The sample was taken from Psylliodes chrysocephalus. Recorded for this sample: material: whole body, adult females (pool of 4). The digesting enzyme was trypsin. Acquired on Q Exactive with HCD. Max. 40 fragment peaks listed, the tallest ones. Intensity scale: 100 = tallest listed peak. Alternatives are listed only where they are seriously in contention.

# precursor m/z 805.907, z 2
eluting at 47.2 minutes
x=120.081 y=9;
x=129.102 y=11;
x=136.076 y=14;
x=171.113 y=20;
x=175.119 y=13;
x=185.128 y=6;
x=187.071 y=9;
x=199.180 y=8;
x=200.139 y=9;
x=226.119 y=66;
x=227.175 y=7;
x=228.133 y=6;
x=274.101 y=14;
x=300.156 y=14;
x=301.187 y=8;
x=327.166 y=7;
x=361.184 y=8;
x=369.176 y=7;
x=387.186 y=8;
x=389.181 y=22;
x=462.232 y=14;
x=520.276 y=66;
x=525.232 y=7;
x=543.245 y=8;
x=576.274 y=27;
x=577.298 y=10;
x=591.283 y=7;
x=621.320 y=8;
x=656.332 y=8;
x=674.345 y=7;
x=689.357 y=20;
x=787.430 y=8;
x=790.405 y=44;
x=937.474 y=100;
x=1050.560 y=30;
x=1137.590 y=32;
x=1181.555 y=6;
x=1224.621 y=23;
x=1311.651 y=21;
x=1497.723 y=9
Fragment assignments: 175.119 y1 | 361.184 y3 | 462.232 y4 | 576.274 y5 | 689.357 y6 | 790.405 y7 | 937.474 y8 | 1050.560 y9 | 1137.590 y10 | 1224.621 y11 | 1311.651 y12 | 656.332 y12++ | 1497.723 y14 | 171.113 b2 | 300.156 b3 | 387.186 b4 | 369.176 b4-H2O | 543.245 b6-H2O | 187.071 internal GE | 200.139 internal IN-CO | 228.133 internal IN | 274.101 internal GES | 120.081 Imm-F
Call: IGESSSIFTINTGER [very high]
Chemical formula: C68H111N19O26 | Theoretical neutral mass: 1609.7948 Da | Bonds covered: 13 of 14 | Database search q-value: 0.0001 | From protein: Scavenger receptor class B member 1 (PSYICH_LOCUS8314, A0A9P0CXF2) | Position in protein: 266-280 | Measured neutral mass: 1609.799 Da | Order not shown by the fragments: G13-E14